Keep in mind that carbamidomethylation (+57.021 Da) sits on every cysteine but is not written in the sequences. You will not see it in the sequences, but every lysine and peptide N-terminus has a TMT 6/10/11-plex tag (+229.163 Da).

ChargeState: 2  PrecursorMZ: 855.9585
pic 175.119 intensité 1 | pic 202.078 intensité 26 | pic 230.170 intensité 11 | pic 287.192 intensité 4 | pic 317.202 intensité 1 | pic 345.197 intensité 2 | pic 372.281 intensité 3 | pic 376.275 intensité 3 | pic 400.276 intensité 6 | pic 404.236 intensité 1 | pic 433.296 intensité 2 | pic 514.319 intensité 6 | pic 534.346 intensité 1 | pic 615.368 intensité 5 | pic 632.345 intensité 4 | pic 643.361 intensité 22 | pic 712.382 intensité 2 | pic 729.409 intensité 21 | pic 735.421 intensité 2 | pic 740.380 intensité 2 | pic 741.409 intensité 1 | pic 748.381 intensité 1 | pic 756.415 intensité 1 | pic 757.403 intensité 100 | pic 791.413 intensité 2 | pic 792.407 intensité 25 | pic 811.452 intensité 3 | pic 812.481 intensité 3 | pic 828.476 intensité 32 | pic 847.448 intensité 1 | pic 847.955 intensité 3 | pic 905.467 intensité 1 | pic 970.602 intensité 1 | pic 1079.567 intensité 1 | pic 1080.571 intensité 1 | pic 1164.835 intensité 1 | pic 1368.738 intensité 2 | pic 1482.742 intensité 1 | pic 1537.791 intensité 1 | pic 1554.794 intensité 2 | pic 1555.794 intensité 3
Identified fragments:
230.170,tag ion
317.202,b1
376.275,y1
404.236,b2
433.296,y2
534.346,y3
632.345,b4
735.421,y5
847.448,parent-NH3^2+
1079.567,y8
1080.571,y8 isotope
Candidate: SSLDACLSNTGK
Conf.: probable, 90%
PTMs: only the fixed ones
Formula: C65[13C]8H125N17[15N]2O25S
Matched intensity: 9%
Neutral mass: 1709.902 Da
Residues the ladder does not order: L3-D4, A5-L7, S8-N9

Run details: The sample is from Chryseobacterium sp. P567. The sample: strain: WX1; material: cells; time: 24 h; medium: doxycycline degradation medium. Digestion protease: trypsin. Instrument: Orbitrap Exploris 480, HCD.